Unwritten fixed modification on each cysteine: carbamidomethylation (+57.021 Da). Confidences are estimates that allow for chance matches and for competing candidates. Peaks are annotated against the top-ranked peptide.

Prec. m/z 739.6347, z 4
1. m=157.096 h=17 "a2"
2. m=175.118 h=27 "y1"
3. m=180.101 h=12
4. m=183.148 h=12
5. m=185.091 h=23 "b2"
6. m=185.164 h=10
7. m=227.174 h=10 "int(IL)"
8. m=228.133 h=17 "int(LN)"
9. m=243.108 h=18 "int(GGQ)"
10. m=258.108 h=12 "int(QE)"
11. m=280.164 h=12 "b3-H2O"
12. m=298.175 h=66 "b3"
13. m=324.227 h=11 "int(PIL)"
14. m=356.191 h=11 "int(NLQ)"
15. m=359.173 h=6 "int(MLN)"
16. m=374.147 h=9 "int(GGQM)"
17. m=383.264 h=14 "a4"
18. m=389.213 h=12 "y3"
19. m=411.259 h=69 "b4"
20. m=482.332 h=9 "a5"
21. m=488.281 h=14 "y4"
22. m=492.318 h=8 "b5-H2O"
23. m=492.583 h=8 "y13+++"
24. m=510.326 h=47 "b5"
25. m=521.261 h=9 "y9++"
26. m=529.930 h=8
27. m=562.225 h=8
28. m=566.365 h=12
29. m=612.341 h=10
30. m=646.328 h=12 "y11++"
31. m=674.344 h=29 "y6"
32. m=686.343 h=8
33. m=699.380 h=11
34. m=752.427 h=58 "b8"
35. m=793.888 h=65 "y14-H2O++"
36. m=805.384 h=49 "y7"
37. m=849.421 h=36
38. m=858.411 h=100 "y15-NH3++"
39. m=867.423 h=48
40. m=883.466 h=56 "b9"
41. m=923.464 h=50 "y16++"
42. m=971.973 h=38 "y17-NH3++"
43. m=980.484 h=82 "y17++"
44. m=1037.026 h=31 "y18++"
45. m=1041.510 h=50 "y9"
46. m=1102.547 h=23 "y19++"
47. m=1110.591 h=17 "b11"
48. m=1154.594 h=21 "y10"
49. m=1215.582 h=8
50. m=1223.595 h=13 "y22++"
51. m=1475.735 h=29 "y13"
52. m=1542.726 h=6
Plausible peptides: {"SPILVGGQMLNLQEPSHLHVMGEVVDR": "90%", "PSILVGGQMLNLQEPSHLHVMGEVVDR": "10%"}
These differ by one swap of neighbours.
Chemical formula: C128H211N37O39S2; Monoisotopic mass: 2954.5106 Da; Mass error: -0.3 ppm; Matched intensity: 86%; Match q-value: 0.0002; Protein match: Galactofuranosyltransferase GlfT2 (glfT2, A0R628); Protein's organism: Mycolicibacterium smegmatis

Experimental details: Species of origin: Mycolicibacterium smegmatis. The sample: material: cells; genotype: wild type (untagged); time: stationary phase (24 h); medium: Middlebrook 7H9 with 0.2% glycerol and 0.05% Tween 80; extract: anti-FLAG immunoprecipitation eluate. The protease here was trypsin. The instrument in this experiment was Orbitrap Fusion Lumos; ions were fragmented by HCD.